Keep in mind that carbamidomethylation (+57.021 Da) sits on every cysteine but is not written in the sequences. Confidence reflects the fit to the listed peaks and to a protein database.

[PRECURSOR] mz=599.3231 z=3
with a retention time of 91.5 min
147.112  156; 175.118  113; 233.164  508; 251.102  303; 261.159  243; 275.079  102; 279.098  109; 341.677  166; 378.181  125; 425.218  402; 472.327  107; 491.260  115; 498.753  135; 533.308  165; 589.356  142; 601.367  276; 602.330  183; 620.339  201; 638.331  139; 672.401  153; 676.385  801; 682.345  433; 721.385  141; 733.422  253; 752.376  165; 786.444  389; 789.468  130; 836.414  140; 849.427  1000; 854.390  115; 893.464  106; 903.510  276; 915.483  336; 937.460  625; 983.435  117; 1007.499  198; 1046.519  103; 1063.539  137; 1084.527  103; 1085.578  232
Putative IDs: {"KFSAVSLCNISTEVLK": "secure"}
Modified residues: only the fixed ones | Formula: C79H134N20O25S | Theoretical neutral mass: 1794.9550 Da | Precursor mass error: -4.2 ppm | Cleavages seen: 8 of 15 | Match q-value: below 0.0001 | Protein: Rab effector MyRIP (MYRIP, Q8NFW9) | Protein positions: 636-651 | Species: Homo sapiens | Order not shown by the fragments: K1-V5, T12-L15
Interpreted peaks: 676.385 y6; 903.510 y8; 733.422 b7; 620.339 b6; 1007.499 b9; 602.330 b6-H2O; 752.376 y14-NH3++; 533.308 b5; 147.112 y1; 589.356 y5; 1063.539 y9; 789.468 y7; 893.464 b8; 1046.519 y9-NH3
Further peaks fit a co-eluting peptide: LFTDFVNDVK, charge 2, m/z 599.31; its peaks: 261.159 b2; 721.385 y6; 836.414 y7; 937.460 y8; 1084.527 y9

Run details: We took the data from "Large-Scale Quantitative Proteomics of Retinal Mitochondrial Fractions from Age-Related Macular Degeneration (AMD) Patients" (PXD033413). Origin (species): Homo sapiens. The proteins had been digested by trypsin. Measured on Orbitrap Fusion Lumos.